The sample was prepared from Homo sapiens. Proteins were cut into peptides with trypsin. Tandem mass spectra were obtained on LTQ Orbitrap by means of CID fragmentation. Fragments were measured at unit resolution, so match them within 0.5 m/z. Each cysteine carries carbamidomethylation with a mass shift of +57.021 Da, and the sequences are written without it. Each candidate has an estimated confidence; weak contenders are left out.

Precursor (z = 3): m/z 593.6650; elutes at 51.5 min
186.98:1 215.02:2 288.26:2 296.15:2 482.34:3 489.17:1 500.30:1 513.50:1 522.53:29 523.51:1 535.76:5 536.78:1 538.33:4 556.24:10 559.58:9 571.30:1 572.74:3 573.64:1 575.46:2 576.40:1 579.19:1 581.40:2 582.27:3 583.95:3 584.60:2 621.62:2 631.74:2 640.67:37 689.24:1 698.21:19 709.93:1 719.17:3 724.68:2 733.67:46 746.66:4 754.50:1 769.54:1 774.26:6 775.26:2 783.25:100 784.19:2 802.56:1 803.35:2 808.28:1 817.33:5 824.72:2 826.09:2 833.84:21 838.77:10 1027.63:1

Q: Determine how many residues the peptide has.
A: Residue count: 15.

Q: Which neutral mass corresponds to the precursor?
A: 1777.973 Da, i.e. (m/z − 1.00728) × 3.

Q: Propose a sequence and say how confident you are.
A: LTVADIRKQSEPFFK
Match confidence: confident

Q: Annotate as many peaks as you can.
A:
mz,ion
215.02,b2
482.34,b5-18
522.53,y13^3
538.33,y4
556.24,y14^3
583.95,y9^2
640.67,y10^2
698.21,y11^2
733.67,y12^2
783.25,y13^2
817.33,b14^2
833.84,y14^2

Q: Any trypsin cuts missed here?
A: Yes: after R7 and K8 (2 in all).

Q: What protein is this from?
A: Glucose-6-phosphate 1-dehydrogenase (G6PD, P11413), residues 75 to 89.